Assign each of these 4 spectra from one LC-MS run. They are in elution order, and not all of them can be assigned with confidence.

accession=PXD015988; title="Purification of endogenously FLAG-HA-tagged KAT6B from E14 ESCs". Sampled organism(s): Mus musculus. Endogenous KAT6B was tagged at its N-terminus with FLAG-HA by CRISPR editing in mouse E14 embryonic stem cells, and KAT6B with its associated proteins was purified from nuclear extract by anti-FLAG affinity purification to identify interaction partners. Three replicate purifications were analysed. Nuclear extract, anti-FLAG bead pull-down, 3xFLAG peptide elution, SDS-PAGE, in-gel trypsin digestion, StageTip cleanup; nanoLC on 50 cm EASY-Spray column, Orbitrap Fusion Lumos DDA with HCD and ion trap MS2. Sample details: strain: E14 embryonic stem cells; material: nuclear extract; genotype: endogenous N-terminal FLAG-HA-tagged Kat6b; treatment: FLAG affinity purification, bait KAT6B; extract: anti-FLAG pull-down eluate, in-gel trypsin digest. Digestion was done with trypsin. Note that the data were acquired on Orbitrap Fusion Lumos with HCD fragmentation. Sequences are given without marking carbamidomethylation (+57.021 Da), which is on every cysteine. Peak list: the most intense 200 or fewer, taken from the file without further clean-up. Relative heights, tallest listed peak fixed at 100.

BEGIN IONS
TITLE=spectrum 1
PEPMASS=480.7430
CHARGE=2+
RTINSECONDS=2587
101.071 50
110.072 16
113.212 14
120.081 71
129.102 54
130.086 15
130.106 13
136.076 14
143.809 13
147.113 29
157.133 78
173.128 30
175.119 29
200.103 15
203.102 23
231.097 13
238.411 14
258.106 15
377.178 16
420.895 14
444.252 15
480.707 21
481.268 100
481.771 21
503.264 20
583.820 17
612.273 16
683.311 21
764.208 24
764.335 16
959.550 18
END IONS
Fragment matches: no assignments
Assignment: no peptide assigned

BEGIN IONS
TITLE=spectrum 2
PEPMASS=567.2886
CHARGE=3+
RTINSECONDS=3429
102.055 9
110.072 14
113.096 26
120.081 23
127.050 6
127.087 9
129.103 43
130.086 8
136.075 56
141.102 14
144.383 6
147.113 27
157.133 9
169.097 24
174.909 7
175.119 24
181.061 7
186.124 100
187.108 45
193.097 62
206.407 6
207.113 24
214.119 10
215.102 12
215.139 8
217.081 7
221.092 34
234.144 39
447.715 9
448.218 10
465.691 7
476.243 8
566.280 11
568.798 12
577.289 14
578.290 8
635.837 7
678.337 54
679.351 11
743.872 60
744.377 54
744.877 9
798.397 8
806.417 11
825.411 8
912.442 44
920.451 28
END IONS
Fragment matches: no assignments
Assignment: unassigned

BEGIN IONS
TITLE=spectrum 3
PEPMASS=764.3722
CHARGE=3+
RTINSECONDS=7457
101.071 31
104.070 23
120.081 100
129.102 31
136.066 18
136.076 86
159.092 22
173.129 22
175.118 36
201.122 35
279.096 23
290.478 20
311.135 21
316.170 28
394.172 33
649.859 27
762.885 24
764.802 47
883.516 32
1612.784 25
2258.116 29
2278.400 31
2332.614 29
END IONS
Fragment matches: no assignments
Assignment: no reliable match

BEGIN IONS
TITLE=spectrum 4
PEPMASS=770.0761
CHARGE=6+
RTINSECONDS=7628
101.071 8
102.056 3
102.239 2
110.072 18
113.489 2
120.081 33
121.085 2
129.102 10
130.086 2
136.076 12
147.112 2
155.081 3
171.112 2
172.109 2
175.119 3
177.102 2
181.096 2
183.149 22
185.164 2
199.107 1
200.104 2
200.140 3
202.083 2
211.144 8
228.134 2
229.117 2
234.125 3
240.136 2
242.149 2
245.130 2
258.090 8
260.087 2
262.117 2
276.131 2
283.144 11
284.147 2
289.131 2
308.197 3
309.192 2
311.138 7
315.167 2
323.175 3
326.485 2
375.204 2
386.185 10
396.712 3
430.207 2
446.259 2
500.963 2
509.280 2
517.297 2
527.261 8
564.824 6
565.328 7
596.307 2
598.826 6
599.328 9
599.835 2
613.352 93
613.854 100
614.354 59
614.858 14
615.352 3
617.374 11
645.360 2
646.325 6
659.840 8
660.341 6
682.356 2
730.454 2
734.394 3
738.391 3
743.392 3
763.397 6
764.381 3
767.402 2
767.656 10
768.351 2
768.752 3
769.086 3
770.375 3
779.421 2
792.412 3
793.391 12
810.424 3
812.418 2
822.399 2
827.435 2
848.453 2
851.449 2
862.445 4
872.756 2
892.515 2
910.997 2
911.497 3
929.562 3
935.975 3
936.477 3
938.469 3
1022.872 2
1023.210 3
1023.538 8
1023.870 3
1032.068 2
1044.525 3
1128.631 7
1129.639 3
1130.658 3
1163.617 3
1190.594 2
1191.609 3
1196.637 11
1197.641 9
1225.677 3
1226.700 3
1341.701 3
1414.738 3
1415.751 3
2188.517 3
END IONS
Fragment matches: no assignments
Assignment: no reliable match